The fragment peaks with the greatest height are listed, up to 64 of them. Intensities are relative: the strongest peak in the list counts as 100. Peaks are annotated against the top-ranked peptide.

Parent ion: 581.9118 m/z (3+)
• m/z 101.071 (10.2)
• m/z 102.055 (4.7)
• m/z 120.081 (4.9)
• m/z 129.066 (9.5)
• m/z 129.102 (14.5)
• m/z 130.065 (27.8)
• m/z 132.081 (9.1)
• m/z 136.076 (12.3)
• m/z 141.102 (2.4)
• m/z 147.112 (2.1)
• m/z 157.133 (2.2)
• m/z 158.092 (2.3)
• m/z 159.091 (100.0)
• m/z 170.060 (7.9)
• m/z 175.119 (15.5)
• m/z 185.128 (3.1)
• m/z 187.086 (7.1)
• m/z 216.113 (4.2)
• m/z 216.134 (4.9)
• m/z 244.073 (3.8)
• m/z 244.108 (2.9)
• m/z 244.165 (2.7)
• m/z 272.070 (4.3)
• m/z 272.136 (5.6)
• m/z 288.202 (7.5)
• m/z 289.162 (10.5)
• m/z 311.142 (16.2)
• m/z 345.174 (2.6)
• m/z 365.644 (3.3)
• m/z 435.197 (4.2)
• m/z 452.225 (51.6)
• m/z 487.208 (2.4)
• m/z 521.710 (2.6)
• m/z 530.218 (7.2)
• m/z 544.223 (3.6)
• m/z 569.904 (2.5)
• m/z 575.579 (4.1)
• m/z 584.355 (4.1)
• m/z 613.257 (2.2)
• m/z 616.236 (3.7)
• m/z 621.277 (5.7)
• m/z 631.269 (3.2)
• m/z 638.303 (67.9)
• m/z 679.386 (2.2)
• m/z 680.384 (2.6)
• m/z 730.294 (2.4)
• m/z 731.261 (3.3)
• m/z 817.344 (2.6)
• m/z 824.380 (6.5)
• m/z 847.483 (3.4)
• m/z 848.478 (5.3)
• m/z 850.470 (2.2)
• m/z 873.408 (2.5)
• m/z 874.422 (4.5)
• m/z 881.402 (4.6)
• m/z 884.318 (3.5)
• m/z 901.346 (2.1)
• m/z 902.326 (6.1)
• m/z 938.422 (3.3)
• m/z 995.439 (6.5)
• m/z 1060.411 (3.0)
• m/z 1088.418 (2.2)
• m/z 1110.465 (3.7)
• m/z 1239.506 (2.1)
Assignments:
  102.055 a1
  136.076 immonium Y
  158.092 y1-NH3
  159.091 immonium W
  175.119 y1
  216.113 GW-CO internal
  216.134 SK internal
  244.108 GW internal
  272.070 b2-H2O
  272.136 y2-NH3
  289.162 y2
  311.142 y4-NH3++
  345.174 SKE internal
  435.197 y3-NH3
  452.225 y3
  487.208 GGWW internal
  616.236 b5-H2O
  621.277 y4-NH3
  638.303 y4
  731.261 b6-H2O
  824.380 y5
  881.402 y6
  902.326 b9-H2O
  938.422 y7
  995.439 y8
  1088.418 b10-H2O
  1110.465 y9
  1239.506 y10
Leading candidate: Q(+0.98)C(+57.02)SKEDGGGWWYNR [moderate] or QC(+57.02)SKEDGGGWWYNR via the M+1 peak [very low]
Protein match: Fibrinogen beta chain (FGB, P02675)
Taxon: Homo sapiens
Observed mass: 1742.714 Da

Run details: Origin (species): Homo sapiens. Conditions of this sample: material: ejaculated spermatozoa. The digesting enzyme was trypsin. Frag. method: HCD.